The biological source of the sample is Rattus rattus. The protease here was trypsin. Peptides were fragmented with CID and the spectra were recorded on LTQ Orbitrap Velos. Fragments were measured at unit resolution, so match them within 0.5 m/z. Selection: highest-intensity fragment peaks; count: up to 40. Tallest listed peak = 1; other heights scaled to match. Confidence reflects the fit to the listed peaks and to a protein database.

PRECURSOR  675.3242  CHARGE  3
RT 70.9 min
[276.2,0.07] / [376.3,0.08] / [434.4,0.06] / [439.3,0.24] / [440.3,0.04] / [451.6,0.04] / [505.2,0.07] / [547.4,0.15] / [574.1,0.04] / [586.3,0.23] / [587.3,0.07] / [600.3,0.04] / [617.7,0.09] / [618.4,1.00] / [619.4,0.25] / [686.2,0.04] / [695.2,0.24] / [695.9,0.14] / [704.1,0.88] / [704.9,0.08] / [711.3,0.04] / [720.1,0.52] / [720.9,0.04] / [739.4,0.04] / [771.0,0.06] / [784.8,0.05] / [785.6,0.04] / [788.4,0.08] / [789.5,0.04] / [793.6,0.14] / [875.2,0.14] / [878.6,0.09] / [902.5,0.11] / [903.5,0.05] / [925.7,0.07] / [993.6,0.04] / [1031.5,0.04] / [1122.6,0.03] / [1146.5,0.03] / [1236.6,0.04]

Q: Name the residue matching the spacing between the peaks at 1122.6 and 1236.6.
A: The observed gap, 114.0, agrees with the residue mass of asparagine (N), 114.0.

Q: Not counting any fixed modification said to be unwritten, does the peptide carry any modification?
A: Yes; an iTRAQ 8-plex tag on the N-terminus and oxidation on W9.

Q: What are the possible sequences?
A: [+304.2054]-ELAPYDENW[+15.9949]FYTR (0.90)

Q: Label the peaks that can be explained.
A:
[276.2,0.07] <y2> / [376.3,0.08] <n/a> / [434.4,0.06] <b1> / [439.3,0.24] <y3> / [440.3,0.04] <y3 13C> / [451.6,0.04] <n/a> / [505.2,0.07] <n/a> / [547.4,0.15] <b2> / [574.1,0.04] <n/a> / [586.3,0.23] <y4> / [587.3,0.07] <y4 13C> / [600.3,0.04] <b3-H2O> / [617.7,0.09] <n/a> / [618.4,1.00] <b3> / [619.4,0.25] <b3 13C> / [686.2,0.04] <n/a> / [695.2,0.24] <y10-H2O^2+ or y10-NH3^2+> / [695.9,0.14] <n/a> / [704.1,0.88] <y10^2+> / [704.9,0.08] <n/a> / [711.3,0.04] <n/a> / [720.1,0.52] <b9^2+> / [720.9,0.04] <n/a> / [739.4,0.04] <y11^2+> / [771.0,0.06] <n/a> / [784.8,0.05] <n/a> / [785.6,0.04] <n/a> / [788.4,0.08] <y5> / [789.5,0.04] <y5 13C> / [793.6,0.14] <b10^2+> / [875.2,0.14] <b11^2+> / [878.6,0.09] <b5> / [902.5,0.11] <y6> / [903.5,0.05] <y6 13C> / [925.7,0.07] <b12^2+> / [993.6,0.04] <b6> / [1031.5,0.04] <y7> / [1122.6,0.03] <b7> / [1146.5,0.03] <y8> / [1236.6,0.04] <b8>

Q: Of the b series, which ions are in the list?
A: b1, b2, b3, b5, b6, b7, b8, b9, b10, b11 and b12.

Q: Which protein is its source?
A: Small ribosomal subunit protein eS19 (Rps19, P17074, Rattus norvegicus), residues 44 to 56; number of other genes with the same peptide: 3.

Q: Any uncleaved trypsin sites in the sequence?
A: Missed cleavages: none.

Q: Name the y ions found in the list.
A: y2, y3, y4, y5, y6, y7, y8, y10 and y11.